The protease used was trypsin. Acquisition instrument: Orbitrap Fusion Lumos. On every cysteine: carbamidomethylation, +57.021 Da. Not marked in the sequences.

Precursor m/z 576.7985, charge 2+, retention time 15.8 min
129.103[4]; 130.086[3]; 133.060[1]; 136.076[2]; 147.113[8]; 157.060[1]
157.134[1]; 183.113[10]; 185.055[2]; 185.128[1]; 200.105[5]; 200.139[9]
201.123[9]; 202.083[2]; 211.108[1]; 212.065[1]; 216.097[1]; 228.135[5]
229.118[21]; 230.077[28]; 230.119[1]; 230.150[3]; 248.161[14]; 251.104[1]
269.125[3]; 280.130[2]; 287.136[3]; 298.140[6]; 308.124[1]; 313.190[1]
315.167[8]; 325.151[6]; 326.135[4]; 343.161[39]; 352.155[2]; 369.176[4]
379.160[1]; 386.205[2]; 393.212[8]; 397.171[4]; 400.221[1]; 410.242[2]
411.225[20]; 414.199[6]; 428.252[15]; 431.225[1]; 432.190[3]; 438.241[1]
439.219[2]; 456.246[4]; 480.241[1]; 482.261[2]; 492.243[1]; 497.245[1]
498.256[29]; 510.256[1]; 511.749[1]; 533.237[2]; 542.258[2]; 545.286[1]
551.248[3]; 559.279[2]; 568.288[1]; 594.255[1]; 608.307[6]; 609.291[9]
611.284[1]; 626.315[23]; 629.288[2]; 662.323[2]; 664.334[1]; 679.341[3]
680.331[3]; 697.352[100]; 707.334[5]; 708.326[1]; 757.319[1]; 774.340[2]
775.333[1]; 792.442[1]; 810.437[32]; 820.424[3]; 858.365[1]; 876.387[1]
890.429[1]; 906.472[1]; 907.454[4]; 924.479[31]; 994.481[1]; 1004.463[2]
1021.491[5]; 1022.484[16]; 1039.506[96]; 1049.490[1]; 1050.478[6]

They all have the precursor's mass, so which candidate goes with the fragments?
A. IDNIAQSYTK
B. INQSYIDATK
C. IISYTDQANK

(A)
Matching the b and y ions to the spectrum gives 12 for A, 4 for B and 2 for C.

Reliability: almost certain
Ions assigned: 129.103 = y1-H2O+, 130.086 = y1-NH3+, 136.076 = imm(Y), 147.113 = y1+, 157.134 = internal IA-CO, 185.128 = internal IA, 200.105 = internal AQ, 200.139 = internal NI-CO, 201.123 = a2+, 202.083 = internal DN-CO, 211.108 = b2-H2O+, 216.097 = internal QS, 228.135 = internal NI, 229.118 = b2+, 230.077 = internal DN, 230.119 = b2+ isotope, 230.150 = y2-H2O+, 248.161 = y2+, 251.104 = internal SY, 269.125 = internal AQS-H2O, 287.136 = internal AQS, 313.190 = internal IAQ, 315.167 = a3+, 325.151 = b3-H2O+, 326.135 = b3-NH3+, 343.161 = b3+, 379.160 = internal QSY, 393.212 = y3-H2O+, 400.221 = internal IAQS, 411.225 = y3+, 414.199 = internal DNIA, 428.252 = a4+, 439.219 = b4-NH3+, 456.246 = b4+, 480.241 = y4-H2O+, 498.256 = y4+, 510.256 = b5-NH3+, 511.749 = y9-NH3++, 568.288 = precursor-NH3++, 608.307 = y5-H2O+, 609.291 = y5-NH3+, 626.315 = y5+, 679.341 = y6-H2O+, 680.331 = y6-NH3+, 697.352 = y6+, 810.437 = y7+, 906.472 = y8-H2O+, 907.454 = y8-NH3+, 924.479 = y8+, 1021.491 = y9-H2O+, 1022.484 = y9-NH3+, 1039.506 = y9+